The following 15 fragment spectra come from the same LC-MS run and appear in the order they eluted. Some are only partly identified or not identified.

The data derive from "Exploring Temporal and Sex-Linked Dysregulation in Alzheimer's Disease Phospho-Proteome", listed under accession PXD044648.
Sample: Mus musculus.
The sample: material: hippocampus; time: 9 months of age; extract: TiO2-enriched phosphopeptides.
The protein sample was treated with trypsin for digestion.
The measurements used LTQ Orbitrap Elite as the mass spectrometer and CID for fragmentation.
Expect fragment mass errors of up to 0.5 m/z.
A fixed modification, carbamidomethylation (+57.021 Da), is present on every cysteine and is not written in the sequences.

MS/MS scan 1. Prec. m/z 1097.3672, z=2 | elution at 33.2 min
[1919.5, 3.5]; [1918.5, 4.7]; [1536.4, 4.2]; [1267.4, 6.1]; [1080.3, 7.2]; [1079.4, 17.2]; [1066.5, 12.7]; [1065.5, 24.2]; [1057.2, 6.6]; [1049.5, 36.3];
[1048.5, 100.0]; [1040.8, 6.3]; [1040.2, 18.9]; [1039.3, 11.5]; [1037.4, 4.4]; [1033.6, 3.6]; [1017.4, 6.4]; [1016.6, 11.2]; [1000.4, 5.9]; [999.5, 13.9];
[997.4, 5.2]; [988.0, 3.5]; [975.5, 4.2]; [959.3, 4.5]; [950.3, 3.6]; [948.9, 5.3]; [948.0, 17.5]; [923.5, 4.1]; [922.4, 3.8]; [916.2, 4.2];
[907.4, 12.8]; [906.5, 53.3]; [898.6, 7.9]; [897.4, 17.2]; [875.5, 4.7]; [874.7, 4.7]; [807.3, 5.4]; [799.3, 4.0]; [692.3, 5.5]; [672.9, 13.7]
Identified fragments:
- 692.3: y(6)+
- 799.3: b(7)+
- 807.3: y(7)+
- 897.4: y(16)-H2O++
- 906.5: y(16)++
- 922.4: y(8)+
- 948.0: y(17)-H3PO4++
- 975.5: b(18)-H3PO4++
- 1037.4: y(9)+
- 1048.5: p-H3PO4++
- 1267.4: y(11)+
- 1918.5: b(17)+
- 1919.5: b(17)+ M+1
Top candidate: SNT(+79.97)PM(+15.99)GDKDDDDDDDADEK
Probability correct: 0.80
Runners-up: S(+79.97)NTPM(+15.99)GDKDDDDDDDADEK (0.20)

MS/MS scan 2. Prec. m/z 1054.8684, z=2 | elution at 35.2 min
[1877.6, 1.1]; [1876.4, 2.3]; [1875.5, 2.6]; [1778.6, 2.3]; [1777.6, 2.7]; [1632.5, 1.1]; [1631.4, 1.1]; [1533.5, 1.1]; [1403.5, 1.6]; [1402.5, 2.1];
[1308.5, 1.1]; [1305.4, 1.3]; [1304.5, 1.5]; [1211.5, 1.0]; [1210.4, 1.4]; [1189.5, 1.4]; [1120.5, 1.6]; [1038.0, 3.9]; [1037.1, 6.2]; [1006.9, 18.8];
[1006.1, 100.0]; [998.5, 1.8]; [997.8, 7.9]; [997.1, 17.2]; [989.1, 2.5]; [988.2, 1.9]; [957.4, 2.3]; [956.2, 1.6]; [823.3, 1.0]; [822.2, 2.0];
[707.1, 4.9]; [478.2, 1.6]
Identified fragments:
- 478.2: y(4)+
- 707.1: y(6)+
- 822.2: y(7)+
- 823.3: y(7)+ M+1
- 957.4: b(9)+
- 989.1: y(8)+
- 1006.1: p-H3PO4++
- 1120.5: b(10)+
- 1189.5: b(11)-H3PO4+
- 1210.4: y(10)-H3PO4+
- 1211.5: y(10)-H3PO4+ M+1
- 1304.5: b(12)-H3PO4+
- 1305.4: b(12)-H3PO4+ M+1
- 1402.5: b(12)+
- 1403.5: b(12)+ M+1
- 1533.5: b(14)-H3PO4+
- 1631.4: b(14)+
- 1632.5: b(14)+ M+1
- 1777.6: b(16)-H3PO4+
- 1778.6: b(16)-H3PO4+ M+1
- 1875.5: b(16)+
- 1876.4: b(16)+ M+1
Top candidate: (-17.03)-QNGSNDSDRYS(+79.97)DNDEDSK
Probability correct: 0.90
Calculated monoisotopic mass: 2107.7240 Da; Stretches of unproven order: Q1-R9, N13-D14, E15-D16, S17-K18

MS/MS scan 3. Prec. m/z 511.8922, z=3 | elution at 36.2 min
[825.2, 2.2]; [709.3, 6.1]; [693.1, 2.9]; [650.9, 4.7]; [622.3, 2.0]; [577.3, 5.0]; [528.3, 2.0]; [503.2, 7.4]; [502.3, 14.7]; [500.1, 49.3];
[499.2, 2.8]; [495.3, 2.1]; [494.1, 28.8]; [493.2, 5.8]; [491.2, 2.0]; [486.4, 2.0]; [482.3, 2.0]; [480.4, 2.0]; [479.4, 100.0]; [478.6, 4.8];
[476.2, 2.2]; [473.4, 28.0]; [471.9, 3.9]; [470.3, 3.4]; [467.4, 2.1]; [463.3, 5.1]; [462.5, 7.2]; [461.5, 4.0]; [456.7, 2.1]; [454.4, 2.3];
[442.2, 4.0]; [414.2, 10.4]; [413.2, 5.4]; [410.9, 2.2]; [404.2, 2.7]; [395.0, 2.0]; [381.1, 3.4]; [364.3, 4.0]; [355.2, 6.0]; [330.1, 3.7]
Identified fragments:
- 355.2: y(6)++
- 381.1: y(3)+
- 413.2: b(7)++
- 456.7: b(8)++
- 470.3: y(8)++
- 471.9: b(9)-H3PO4++
- 476.2: y(4)-H2O+
- 479.4: p-H3PO4+++
- 494.1: y(4)+
- 495.3: y(4)+ M+1
- 528.3: b(10)-H3PO4++
- 622.3: y(5)+
- 709.3: y(6)+
- 825.2: b(7)+
Top candidate: SRS(+79.97)PSTESQLM(+15.99)SK
Probability correct: 0.65
Runners-up: S(+79.97)RSPSTESQLM(+15.99)SK (0.20); SRSPS(+79.97)TESQLM(+15.99)SK (0.10)

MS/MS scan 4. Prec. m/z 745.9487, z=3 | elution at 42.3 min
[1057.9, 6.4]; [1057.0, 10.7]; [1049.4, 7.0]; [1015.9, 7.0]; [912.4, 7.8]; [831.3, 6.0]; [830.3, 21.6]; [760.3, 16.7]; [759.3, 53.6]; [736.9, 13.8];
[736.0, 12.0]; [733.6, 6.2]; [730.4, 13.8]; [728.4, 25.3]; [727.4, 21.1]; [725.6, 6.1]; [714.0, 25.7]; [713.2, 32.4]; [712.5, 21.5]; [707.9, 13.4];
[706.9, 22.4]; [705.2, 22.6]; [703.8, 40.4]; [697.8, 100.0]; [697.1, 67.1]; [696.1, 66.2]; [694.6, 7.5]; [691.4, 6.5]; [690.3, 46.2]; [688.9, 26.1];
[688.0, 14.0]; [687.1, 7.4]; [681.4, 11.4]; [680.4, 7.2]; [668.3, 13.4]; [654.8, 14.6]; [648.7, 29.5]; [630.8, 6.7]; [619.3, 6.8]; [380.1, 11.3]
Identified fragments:
- 380.1: y(7)++
- 619.3: b(14)-H3PO4++
- 630.8: b(13)-H2O++
- 654.8: b(15)-H3PO4++
- 668.3: b(14)++
- 687.1: y(15)++
- 690.3: b(16)-H3PO4++
- 696.1: b(7)+
- 703.8: b(15)++
- 713.2: p-H3PO4+++
- 730.4: b(16)-H2O++
- 759.3: y(7)+
- 760.3: y(7)+ M+1
- 830.3: y(8)+
- 831.3: y(8)+ M+1
Top candidate: AGEAS(+79.97)AES(+79.97)TGAADGAAPEEGEAK
Probability correct: 0.25
Runners-up: AGEAS(+79.97)AEST(+79.97)GAADGAAPEEGEAK (0.25)

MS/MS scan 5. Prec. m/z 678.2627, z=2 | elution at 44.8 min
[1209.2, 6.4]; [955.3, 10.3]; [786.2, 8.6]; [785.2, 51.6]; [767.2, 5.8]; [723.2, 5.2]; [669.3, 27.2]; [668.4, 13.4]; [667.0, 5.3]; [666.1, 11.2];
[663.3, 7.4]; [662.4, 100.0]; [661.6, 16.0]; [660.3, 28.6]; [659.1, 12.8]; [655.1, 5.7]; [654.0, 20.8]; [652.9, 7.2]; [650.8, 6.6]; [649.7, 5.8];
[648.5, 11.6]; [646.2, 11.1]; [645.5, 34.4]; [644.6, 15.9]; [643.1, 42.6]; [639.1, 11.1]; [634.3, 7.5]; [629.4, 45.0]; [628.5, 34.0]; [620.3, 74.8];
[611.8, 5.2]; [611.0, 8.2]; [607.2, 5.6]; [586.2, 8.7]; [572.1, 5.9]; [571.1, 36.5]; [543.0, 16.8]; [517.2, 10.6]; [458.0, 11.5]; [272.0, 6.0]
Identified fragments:
- 272.0: b(2)+
- 458.0: b(4)+
- 517.2: y(5)+
- 543.0: a(5)+ or y(10)++
- 571.1: b(5)+
- 572.1: b(5)+ M+1
- 586.2: y(6)-H3PO4+
- 629.4: p-H3PO4++
- 666.1: y(6)-H2O+
- 667.0: y(6)-H2O+ M+1
- 669.3: p-H2O++
- 767.2: y(7)-H2O+
- 785.2: y(7)+
- 786.2: y(7)+ M+1
- 955.3: y(9)+
- 1209.2: b(11)+
Top candidate: (-17.03)-QCEGITS(+79.97)PEGSK
Probability correct: 0.98
Calculated monoisotopic mass: 1354.5112 Da; Stretches of unproven order: Q1-C2, T6-S7, P8-S11

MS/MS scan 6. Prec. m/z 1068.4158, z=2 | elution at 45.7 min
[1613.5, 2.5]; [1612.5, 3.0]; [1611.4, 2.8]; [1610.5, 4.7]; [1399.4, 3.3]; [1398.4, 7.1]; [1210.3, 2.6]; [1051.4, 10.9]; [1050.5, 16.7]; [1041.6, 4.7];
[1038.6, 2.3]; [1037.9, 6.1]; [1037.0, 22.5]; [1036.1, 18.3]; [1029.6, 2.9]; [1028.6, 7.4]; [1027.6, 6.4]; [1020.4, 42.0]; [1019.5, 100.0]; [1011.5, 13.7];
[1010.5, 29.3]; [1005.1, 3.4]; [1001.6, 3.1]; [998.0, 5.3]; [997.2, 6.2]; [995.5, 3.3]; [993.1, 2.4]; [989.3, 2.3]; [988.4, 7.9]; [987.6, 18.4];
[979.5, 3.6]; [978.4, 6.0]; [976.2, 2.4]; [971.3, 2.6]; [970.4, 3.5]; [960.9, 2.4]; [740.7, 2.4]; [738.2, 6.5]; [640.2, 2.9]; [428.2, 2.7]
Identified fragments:
- 428.2: b(4)-H3PO4+
- 640.2: b(6)-H3PO4+
- 738.2: b(6)+
- 976.2: y(7)+
- 997.2: b(9)+
- 1019.5: p-H3PO4++
- 1210.3: y(9)+
- 1398.4: y(11)+
- 1399.4: y(11)+ M+1
- 1610.5: y(13)+
- 1611.4: y(13)+ M+1
Top candidate: TTRS(+79.97)PDTSAYCYETM(+15.99)EK
Probability correct: 0.75
Runners-up: TT(+79.97)RSPDTSAYCYETM(+15.99)EK (0.10); T(+79.97)TRSPDTSAYCYETM(+15.99)EK (0.05)

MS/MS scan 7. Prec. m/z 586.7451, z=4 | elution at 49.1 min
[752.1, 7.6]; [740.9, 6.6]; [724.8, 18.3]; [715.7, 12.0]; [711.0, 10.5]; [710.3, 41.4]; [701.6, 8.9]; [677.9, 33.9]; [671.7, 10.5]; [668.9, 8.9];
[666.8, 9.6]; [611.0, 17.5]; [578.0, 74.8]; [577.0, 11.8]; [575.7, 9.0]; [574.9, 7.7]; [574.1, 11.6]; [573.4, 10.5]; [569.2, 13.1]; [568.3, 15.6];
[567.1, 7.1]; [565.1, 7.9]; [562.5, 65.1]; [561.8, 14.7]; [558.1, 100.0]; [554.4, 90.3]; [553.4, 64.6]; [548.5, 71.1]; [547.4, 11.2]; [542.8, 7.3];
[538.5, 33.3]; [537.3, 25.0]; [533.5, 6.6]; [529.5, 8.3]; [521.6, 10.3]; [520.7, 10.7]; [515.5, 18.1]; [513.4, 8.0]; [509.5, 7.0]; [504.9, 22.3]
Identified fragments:
- 513.4: y(4)+
- 567.1: b(5)-H2O+
- 574.1: b(6)-H3PO4+
- 611.0: y(11)++
- 668.9: b(11)++
- 701.6: y(6)+
Top candidate: T(+79.97)NSSDSERS(+79.97)PDLGHSTQIPR
Probability correct: 0.15
Runners-up: TNS(+79.97)SDSERS(+79.97)PDLGHSTQIPR (0.15); TNSS(+79.97)DSERS(+79.97)PDLGHSTQIPR (0.10); TNS(+79.97)S(+79.97)DSERSPDLGHSTQIPR (0.05)

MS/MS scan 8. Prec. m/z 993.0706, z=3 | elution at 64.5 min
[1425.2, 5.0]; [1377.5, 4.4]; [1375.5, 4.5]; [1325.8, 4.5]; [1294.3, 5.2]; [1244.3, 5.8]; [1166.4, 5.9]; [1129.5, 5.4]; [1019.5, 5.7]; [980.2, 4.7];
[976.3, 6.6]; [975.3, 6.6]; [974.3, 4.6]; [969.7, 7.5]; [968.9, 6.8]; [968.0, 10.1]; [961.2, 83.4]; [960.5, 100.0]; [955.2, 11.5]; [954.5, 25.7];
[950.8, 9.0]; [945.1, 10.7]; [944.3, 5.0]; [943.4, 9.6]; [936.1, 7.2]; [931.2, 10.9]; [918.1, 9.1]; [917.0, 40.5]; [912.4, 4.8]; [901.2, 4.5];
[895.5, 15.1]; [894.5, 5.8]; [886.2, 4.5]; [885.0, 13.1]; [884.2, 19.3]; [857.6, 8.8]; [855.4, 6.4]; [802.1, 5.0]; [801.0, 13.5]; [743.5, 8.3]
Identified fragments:
- 743.5: b(14)++
- 801.0: b(15)++
- 857.6: b(16)++
- 931.2: b(17)++
- 960.5: p-H3PO4+++
- 1019.5: y(9)-H3PO4+
- 1129.5: b(11)+
- 1166.4: y(10)-H3PO4+
- 1294.3: b(23)++
- 1377.5: y(11)+
- 1425.2: y(25)++
Top candidate: KGATPAEDDEDKDIDLFGS(+79.97)DEEEEDK
Probability correct: 0.90
Calculated monoisotopic mass: 2976.1921 Da; Stretches of unproven order: G2-D11, K12-I14, G18-E23, E24-K26

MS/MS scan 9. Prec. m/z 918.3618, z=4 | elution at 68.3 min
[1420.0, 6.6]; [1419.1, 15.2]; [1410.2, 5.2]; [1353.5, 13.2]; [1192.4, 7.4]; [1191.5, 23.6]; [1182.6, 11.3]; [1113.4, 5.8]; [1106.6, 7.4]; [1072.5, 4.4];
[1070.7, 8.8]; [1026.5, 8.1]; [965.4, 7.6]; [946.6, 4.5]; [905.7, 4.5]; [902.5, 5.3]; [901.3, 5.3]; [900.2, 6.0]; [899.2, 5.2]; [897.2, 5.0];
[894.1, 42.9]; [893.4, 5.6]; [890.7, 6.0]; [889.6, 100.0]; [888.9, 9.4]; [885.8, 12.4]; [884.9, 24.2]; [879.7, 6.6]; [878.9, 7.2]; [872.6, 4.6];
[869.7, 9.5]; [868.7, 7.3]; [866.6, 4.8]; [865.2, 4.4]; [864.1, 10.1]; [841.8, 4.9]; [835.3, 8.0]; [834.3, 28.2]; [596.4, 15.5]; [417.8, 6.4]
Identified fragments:
- 417.8: y(7)++
- 596.4: y(10)++
- 834.3: y(7)+
- 894.1: p-H3PO4++++
- 899.2: b(9)-H2O+
- 900.2: b(9)-NH3+
- 965.4: y(8)+
- 1026.5: b(20)++
- 1106.6: b(21)++
- 1191.5: y(10)+
- 1192.4: y(10)+ M+1
- 1353.5: b(25)++
- 1419.1: b(26)++
Top candidate: GPSSQEDESGGLEDS(+79.97)PDRGACST(+79.97)PEMPQFESVK
Probability correct: 0.10
Runners-up: GPSSQEDESGGLEDS(+79.97)PDRGACS(+79.97)TPEMPQFESVK (0.10); GPSS(+79.97)QEDESGGLEDS(+79.97)PDRGACSTPEMPQFESVK (0.10); GPS(+79.97)SQEDESGGLEDS(+79.97)PDRGACSTPEMPQFESVK (0.10)

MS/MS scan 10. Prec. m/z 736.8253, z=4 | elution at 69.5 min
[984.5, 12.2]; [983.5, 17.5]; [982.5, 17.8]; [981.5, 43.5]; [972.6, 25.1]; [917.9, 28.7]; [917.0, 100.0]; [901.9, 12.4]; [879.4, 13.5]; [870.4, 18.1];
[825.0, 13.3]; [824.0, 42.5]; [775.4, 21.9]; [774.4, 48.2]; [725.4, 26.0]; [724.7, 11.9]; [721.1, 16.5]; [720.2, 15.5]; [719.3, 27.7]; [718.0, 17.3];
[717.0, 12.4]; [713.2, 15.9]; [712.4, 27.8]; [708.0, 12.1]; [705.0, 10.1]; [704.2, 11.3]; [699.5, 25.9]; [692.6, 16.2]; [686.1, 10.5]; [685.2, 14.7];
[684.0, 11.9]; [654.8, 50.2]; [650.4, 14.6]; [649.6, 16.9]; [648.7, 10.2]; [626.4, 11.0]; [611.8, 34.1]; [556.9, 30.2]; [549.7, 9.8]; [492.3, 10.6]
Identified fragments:
- 492.3: b(9)++
- 556.9: b(10)++
- 611.8: y(15)+++
- 626.4: y(10)++
- 654.8: y(16)+++
- 684.0: y(11)++
- 699.5: b(13)++
- 712.4: p-H3PO4++++
- 725.4: y(12)-H3PO4++
- 774.4: y(12)++
- 824.0: y(13)++
- 870.4: b(8)+
- 917.0: y(15)++
- 981.5: y(16)++
Top candidate: KLPSESDLLEGEVT(+79.97)DEDEEAEMSRR
Probability correct: 0.70
Runners-up: KLPSESDLLEGEVTDEDEEAEMS(+79.97)RR (0.20)

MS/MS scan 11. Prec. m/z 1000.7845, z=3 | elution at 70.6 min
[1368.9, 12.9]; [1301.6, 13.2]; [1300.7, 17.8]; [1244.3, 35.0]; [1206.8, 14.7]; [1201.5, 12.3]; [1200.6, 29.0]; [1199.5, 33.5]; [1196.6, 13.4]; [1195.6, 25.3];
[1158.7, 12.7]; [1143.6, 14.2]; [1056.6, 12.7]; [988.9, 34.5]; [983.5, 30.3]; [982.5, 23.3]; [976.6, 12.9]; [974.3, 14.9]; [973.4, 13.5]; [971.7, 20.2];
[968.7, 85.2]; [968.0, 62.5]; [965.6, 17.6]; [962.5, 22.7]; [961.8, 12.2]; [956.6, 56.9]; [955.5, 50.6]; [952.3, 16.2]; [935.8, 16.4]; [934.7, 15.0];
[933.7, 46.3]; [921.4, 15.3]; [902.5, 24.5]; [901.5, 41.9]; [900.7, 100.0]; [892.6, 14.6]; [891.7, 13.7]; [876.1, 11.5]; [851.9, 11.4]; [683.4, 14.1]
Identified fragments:
- 933.7: y(25)+++
- 955.5: y(8)+
- 965.6: b(9)+
- 968.0: p-H3PO4+++
- 974.3: b(19)-H3PO4++
- 1056.6: y(9)+
- 1143.6: y(10)+
- 1195.6: y(21)++
- 1300.7: y(23)++
Top candidate: MAPTPIPTRS(+79.97)PSDSS(+79.97)TASTPIAEQIER
Probability correct: 0.15
Runners-up: MAPTPIPTRS(+79.97)PSDS(+79.97)STASTPIAEQIER (0.15); MAPTPIPTRS(+79.97)PS(+79.97)DSSTASTPIAEQIER (0.10); MAPTPIPTRS(+79.97)PSDSST(+79.97)ASTPIAEQIER (0.05)

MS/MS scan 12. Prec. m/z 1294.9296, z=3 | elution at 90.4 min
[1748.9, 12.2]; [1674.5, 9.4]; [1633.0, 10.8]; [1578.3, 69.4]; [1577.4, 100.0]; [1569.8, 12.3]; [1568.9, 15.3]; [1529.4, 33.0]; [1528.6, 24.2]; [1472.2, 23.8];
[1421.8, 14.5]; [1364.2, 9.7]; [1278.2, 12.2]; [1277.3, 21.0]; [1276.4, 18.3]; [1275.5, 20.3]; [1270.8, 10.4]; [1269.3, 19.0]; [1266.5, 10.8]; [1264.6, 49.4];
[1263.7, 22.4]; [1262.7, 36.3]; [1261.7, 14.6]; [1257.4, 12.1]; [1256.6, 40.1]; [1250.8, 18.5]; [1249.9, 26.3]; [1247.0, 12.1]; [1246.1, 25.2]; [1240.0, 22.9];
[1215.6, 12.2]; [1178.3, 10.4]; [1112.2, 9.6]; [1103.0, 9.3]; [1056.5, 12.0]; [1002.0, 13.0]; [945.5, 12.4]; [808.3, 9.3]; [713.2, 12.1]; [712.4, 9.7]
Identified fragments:
- 712.4: b(6)-H2O+
- 713.2: b(6)-NH3+
- 945.5: y(17)++
- 1002.0: y(18)++
- 1215.6: y(23)++
- 1262.7: p-H3PO4+++
- 1275.5: y(11)+
- 1276.4: y(11)+ M+1
- 1364.2: y(26)++
- 1421.8: y(27)++
- 1472.2: y(28)++
- 1528.6: y(29)++ or y(30)-H3PO4++
- 1577.4: y(30)++
- 1748.9: y(33)++
Top candidate: QEESQQPLTDLSPAGVTVLGAFGDS(+79.97)PTPTPDHEEPR
Probability correct: 0.60
Runners-up: QEESQQPLTDLSPAGVTVLGAFGDSPTPT(+79.97)PDHEEPR (0.15); QEESQQPLTDLSPAGVTVLGAFGDSPT(+79.97)PTPDHEEPR (0.15)

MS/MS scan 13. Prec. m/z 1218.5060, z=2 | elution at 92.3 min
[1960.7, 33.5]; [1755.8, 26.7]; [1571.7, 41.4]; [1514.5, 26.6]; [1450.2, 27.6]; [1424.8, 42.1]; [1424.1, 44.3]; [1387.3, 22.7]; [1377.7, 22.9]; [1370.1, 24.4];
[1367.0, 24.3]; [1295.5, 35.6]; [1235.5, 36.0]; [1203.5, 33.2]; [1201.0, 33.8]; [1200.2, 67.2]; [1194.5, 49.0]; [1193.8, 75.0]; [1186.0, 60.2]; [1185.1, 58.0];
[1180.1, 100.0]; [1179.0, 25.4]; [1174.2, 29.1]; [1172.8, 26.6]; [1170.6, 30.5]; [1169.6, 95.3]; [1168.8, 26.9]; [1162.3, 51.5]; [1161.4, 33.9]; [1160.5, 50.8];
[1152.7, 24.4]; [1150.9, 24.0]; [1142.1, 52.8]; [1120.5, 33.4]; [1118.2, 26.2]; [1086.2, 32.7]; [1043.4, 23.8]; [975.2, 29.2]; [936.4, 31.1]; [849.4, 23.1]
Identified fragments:
- 849.4: y(7)+
- 936.4: y(8)+
- 975.2: y(16)++
- 1043.4: b(10)-H3PO4+
- 1169.6: p-H3PO4++
- 1295.5: y(11)+
- 1424.8: y(12)+
- 1571.7: y(13)+
- 1960.7: b(17)+
Top candidate: (+42.01)-ASGDDS(+79.97)PIFEDDESPLYSLEK
Probability correct: 0.85
Runners-up: (+42.01)-AS(+79.97)GDDSPIFEDDESPLYSLEK (0.05)
Calculated monoisotopic mass: 2434.9941 Da; Stretches of unproven order: A1-D5, S6-I8, D11-E13, P15-Y17, S18-K21

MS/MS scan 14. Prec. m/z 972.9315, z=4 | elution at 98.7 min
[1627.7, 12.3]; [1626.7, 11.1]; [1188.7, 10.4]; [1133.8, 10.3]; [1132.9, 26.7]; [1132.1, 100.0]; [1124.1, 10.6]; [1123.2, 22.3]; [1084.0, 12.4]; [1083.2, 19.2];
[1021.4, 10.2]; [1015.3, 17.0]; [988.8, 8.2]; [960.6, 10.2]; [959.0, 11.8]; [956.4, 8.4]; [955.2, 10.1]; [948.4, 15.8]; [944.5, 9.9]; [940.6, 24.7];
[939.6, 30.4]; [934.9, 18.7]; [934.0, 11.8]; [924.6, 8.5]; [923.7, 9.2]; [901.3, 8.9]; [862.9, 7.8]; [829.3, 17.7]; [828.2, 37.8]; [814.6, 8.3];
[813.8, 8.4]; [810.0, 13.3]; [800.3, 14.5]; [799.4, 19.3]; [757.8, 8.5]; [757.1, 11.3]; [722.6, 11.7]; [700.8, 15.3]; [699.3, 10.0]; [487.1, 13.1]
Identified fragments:
- 487.1: y(5)+
- 699.3: y(7)+
- 700.8: b(12)++
- 828.2: b(7)+
- 829.3: b(7)+ M+1
- 948.4: p-H3PO4++++
- 1083.2: y(21)-H3PO4++ or y(20)++
- 1132.1: y(21)++
- 1188.7: y(22)++
- 1626.7: b(14)+
- 1627.7: b(14)+ M+1
Top candidate: ESGLDYYPPSQYLLPVLEQDGAENTQDS(+79.97)PDGPASR
Probability correct: 0.45
Runners-up: ESGLDYYPPSQYLLPVLEQDGAENT(+79.97)QDSPDGPASR (0.10)

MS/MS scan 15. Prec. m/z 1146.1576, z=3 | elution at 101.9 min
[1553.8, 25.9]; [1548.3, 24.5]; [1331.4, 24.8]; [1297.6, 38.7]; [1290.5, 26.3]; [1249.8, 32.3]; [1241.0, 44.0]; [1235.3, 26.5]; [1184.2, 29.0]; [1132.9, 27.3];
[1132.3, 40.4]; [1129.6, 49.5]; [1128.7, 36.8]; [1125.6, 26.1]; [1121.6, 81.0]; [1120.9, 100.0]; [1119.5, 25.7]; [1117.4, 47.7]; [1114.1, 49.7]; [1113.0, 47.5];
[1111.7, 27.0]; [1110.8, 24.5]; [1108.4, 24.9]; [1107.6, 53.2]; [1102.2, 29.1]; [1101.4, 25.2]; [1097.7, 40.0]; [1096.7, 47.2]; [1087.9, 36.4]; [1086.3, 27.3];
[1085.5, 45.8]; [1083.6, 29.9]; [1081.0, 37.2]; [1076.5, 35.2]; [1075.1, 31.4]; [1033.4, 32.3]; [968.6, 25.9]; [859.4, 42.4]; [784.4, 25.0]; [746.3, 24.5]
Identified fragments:
- 746.3: y(7)+
- 784.4: b(8)+
- 859.4: y(8)+
- 968.6: b(10)+
- 1083.6: y(10)-H2O+
- 1101.4: y(10)+
- 1110.8: b(20)++
- 1119.5: b(21)-H3PO4++
- 1184.2: b(22)-H3PO4++
- 1235.3: y(21)++
- 1331.4: y(12)+
- 1548.3: b(29)-H3PO4++
- 1553.8: b(28)++
Top candidate: TPGLSQSLALS(+79.97)SDES(+79.97)LDMIDDEILDDGQSPK
Probability correct: 0.25
Runners-up: TPGLSQSLALS(+79.97)S(+79.97)DESLDMIDDEILDDGQSPK (0.15); TPGLSQSLALSS(+79.97)DES(+79.97)LDMIDDEILDDGQSPK (0.15); T(+79.97)PGLSQS(+79.97)LALSSDESLDMIDDEILDDGQSPK (0.05)